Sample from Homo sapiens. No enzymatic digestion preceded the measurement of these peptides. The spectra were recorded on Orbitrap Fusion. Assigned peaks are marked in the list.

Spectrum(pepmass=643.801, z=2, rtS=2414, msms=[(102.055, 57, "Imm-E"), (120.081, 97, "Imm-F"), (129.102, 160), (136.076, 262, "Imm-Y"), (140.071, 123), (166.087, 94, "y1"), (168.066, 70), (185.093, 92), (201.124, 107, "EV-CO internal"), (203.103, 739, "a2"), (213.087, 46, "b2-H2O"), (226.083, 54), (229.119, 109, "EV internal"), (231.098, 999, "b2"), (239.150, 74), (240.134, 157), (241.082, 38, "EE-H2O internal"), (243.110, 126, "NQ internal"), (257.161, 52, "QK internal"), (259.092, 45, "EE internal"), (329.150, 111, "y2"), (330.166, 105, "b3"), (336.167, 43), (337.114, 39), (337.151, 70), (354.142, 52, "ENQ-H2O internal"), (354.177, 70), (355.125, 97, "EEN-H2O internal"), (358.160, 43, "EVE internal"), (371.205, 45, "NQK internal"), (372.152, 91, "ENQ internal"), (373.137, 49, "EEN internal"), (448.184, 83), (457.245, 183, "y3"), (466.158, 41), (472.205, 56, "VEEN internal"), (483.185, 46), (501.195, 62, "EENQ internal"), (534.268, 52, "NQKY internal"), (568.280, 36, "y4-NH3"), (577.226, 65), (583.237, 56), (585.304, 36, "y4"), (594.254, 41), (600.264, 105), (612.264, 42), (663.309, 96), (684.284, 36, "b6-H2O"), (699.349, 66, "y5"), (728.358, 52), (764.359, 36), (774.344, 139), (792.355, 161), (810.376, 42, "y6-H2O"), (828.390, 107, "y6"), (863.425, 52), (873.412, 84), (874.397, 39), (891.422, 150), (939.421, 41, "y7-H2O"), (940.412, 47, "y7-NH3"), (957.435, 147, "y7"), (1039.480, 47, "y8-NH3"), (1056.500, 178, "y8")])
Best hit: TEVEENQKYF, very high, 99%
Chemical formula: C57H83N13O21
Monoisotopic mass: 1285.5826 Da
Source protein: UDP-glucose:glycoprotein glucosyltransferase 1 (UGGT1, Q9NYU2)
Taxon: Homo sapiens